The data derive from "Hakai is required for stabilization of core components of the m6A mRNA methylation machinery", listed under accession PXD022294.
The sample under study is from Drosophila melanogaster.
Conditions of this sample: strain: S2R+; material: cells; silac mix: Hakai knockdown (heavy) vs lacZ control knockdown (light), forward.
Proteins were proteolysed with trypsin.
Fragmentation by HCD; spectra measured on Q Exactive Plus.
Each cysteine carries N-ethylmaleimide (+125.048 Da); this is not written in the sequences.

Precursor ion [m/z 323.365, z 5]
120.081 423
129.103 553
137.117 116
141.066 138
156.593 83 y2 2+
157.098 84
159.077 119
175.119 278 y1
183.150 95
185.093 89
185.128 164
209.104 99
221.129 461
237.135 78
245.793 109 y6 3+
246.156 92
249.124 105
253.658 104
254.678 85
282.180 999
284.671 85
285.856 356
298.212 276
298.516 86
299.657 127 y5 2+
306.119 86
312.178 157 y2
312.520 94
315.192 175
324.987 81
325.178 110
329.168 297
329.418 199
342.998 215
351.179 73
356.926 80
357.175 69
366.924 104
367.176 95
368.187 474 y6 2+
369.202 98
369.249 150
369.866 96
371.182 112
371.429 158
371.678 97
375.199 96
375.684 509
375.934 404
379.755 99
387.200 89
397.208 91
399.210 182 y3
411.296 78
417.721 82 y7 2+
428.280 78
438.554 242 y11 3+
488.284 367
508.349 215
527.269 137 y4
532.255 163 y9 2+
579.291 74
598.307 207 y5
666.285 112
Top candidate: LGEHLDNVHAQSHR
Certainty: 99%
Intensity explained: 20%; Bond coverage: 9 of 13; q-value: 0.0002; Source protein: Protein misato (mst, O01939); Residues: 522-535; Protein's organism: Drosophila melanogaster